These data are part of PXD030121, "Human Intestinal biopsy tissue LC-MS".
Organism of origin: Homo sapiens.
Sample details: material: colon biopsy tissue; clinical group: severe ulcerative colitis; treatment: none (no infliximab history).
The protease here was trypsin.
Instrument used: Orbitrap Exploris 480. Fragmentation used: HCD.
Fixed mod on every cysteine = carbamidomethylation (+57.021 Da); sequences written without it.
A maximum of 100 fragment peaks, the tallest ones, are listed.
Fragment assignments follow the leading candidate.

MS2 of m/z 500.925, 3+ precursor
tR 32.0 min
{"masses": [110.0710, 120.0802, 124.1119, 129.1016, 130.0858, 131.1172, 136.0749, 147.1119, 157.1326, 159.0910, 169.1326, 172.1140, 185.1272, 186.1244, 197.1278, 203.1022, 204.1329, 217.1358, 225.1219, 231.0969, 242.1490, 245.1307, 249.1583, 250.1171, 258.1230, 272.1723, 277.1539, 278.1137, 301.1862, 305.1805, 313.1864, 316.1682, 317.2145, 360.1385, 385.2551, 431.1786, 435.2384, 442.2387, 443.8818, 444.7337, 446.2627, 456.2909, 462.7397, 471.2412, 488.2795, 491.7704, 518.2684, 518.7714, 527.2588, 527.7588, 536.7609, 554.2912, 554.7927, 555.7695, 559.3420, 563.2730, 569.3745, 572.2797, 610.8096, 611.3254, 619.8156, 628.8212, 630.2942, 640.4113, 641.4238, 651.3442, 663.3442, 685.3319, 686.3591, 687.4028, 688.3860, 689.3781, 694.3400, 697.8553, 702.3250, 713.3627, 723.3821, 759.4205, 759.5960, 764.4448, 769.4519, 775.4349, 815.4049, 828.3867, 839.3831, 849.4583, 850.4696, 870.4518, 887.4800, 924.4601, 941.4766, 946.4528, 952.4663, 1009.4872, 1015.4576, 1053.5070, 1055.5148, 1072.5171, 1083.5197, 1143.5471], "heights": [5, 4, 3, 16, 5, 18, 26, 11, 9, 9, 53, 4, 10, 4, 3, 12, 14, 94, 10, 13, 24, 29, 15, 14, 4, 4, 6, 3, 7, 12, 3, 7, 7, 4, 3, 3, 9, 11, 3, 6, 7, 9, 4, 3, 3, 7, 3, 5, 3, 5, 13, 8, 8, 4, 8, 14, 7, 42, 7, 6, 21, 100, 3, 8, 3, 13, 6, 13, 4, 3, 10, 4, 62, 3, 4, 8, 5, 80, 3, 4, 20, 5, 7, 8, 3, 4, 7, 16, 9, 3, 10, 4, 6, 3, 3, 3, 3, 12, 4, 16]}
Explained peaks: y1 = 147.1119; y2 = 204.1329; y3 = 305.1805; y4 = 442.2387; y6 = 713.3627; y7 = 828.3867; y8 = 941.4766; y8^2+ = 471.2412; y9 = 1072.5171; y9^2+ = 536.7609; y10 = 1143.5471; y10^2+ = 572.2797; y11^2+ = 628.8212; y12^2+ = 694.3400; b2 = 245.1307; y1-H2O = 129.1016; y1-NH3 = 130.0858; y2-H2O = 186.1244; y9-H2O^2+ = 527.7588; y10-H2O^2+ = 563.2730; y11-H2O^2+ = 619.8156; y12-H2O^2+ = 685.3319; a2 = 217.1358; IA-CO internal = 157.1326; IA internal = 185.1272; MIA internal = 316.1682; immonium H = 110.0710
Putative IDs:
1) IMIAMLDRDHTGK 0.99
Explained intensity: 48%
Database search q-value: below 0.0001
Protein match: Grancalcin (GCA, P28676)
Location: 96-108
Species: Homo sapiens
Precursor neutral mass: 1499.753 Da
Order not fixed by the main ion series: R8-D9
Apparently also in the isolation window: LQAEIEGLK (2+), giving b2 = 242.1490; b3 = 313.1864; y3 = 317.2145; y5 = 559.3420; y6 = 688.3860; y7 = 759.4205; y8 = 887.4800